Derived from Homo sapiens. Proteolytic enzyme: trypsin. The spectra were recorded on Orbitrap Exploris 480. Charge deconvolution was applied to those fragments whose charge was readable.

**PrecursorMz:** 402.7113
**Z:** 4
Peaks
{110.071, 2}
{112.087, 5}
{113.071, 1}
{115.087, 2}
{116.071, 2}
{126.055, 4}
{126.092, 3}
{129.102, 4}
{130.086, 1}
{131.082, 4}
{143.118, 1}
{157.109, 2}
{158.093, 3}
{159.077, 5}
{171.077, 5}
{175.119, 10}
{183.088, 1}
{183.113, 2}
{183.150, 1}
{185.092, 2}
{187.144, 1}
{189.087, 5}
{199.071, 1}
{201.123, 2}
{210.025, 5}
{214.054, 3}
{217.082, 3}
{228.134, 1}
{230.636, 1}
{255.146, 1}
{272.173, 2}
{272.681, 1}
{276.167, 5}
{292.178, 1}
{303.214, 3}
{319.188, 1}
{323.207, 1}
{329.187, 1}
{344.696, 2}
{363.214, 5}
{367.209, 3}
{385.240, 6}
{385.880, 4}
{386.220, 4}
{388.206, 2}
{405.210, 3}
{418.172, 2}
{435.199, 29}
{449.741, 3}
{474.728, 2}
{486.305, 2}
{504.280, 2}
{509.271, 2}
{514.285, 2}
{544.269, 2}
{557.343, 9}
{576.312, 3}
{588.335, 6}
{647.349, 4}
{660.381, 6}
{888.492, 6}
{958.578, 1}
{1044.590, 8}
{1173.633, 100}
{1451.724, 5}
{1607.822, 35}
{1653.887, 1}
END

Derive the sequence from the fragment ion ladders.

A precursor at m/z 402.7113 with charge 4+ means a neutral mass of 1606.816 Da.

Stepping through the y ions from the C-terminus, beginning from water plus a proton (19.018):
y1 175.119: +156.101 = R
y2 276.167: +101.048 = T
y3 405.210: +129.043 = E
y4 504.280: +99.070 = V
y5 660.381: +156.101 = R
y7 888.492: +228.111 = possibly D + L/I, or E + V, or M + P
y8 1044.590: +156.098 = R
y9 1173.633: +129.043 = E
y11 1451.724: +278.091 = possibly D + Y, or F + M, or M + M(+15.99)
Final y -> MH+: 156.10 = R

Reading, N- to C-terminus: R[gap 278.091]ER[gap 228.111]RVETR (unresolved stretches are given as masses).

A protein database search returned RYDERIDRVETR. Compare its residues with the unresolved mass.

The gap of 278.091 is YD, calculated 278.090.
The gap of 228.111 is ID, calculated 228.111.
Peptide mass: 1606.818 Da (calculated).

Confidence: 99%
Annotation: 112.087: imm R-NH3, 157.109: y1-H2O, 158.093: y1-NH3, 175.119: y1, 276.167: y2, 292.178: a2, 388.206: y6++, 405.210: y3, 418.172: b3-NH3, 435.199: b3, 474.728: b7++, 504.280: y4, 514.285: y8-NH3++, 544.269: b8-NH3++, 660.381: y5, 888.492: y7, 1044.590: y8, 1173.633: y9, 1451.724: y11, 1607.822: precursor